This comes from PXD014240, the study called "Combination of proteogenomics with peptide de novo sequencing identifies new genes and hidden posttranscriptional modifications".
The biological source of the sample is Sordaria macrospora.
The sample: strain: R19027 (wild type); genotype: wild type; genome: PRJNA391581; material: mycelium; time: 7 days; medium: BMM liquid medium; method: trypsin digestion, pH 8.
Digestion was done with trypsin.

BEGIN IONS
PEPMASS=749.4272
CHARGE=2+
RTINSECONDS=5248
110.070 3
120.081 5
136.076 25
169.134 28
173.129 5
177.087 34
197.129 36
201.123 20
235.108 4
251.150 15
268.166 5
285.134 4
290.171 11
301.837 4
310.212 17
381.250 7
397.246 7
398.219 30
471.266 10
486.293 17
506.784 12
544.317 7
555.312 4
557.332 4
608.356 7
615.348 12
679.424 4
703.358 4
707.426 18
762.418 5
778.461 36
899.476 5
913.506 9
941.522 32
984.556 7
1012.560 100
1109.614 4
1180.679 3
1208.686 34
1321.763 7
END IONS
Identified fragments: 177.09 y2 +SA, 290.17 y3 +I, 486.29 y5 +PV, 557.33 y6 +A, 251.15 b2 +IH, 398.22 b3 +F, 608.36 b5 +PL, 707.43 b6 +V, 778.46 b7 +A, 941.52 b8 +Y, 471.27 b8++, 1012.56 b9 +A, 506.78 b9++, 1109.61 b10 +P, 555.31 b10++, 1208.69 b11 +V, 1321.76 b12 +I, 169.13 internal PV-CO, 173.13 internal IS-CO, 197.13 internal PV, 201.12 internal IS, 235.11 internal AY, 268.17 internal APV, 285.13 internal HF, 310.21 internal PLV, 381.25 internal PLVA, 397.25 internal PVIS, 544.32 internal PLVAY, 615.35 internal PLVAYA, 110.07 immonium H, 120.08 immonium F, 136.08 immonium Y
Putative peptide: IHFPLVAYAPVISA
Estimated confidence: 99%
Not ruled out: -
Monoisotopic mass: 1496.8391 Da
Matched intensity: 93%
Backbone bonds with an ion: 10 of 13
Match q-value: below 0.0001
Source protein: Tubulin alpha chain (SMACR_08161, A0A8S8ZBB6)
Position in protein: 174-187
Organism: Sordaria macrospora
Order taken from the database: I1-H2, P4-L5, S13-A14